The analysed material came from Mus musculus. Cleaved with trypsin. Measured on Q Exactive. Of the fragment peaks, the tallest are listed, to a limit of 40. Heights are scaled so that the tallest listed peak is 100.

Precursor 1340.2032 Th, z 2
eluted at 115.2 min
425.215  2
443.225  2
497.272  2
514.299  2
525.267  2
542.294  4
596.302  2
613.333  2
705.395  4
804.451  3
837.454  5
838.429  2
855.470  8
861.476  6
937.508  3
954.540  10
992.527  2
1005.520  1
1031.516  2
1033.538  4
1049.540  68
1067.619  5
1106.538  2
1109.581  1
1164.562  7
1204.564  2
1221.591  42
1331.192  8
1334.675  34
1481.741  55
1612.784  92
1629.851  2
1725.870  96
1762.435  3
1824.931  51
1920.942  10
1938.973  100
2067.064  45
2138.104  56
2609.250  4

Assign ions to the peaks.
mz,ion
1938.973,y19
1725.870,y17
1612.784,y16
1049.540,y11
2138.104,y21
1481.741,y15
1824.931,y18
2067.064,y20
1221.591,y13
1334.675,y14
954.540,b9
1920.942,y19-H2O
855.470,b8
1331.192,precursor-H2O 2+
1164.562,y12
861.476,y9
837.454,b8-H2O
1067.619,b10
705.395,y7
542.294,b5
937.508,b9-NH3
804.451,y8
596.302,b6-NH3
613.333,b6
838.429,b8-NH3
425.215,b4-H2O
443.225,b4
525.267,b5-NH3
514.299,a5
992.527,y10
1031.516,b20 2+
1204.564,y13-NH3

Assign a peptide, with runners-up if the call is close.
1) LNTNVAKNVIMFLGDGMGVSTVTAAR, 0.99

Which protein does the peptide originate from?
Alkaline phosphatase, tissue-nonspecific isozyme (Alpl, P09242), residues 46 to 71 (shared; other genes: 1).

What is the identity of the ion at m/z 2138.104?
The peak at m/z 2138.104 is y21: the last 21 residues (AKNVIMFLGDGMGVSTVTAAR), charge 1+.

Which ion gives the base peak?
Ion y19 is the peak at m/z 1938.973: the last 19 residues (NVIMFLGDGMGVSTVTAAR), charge 1+.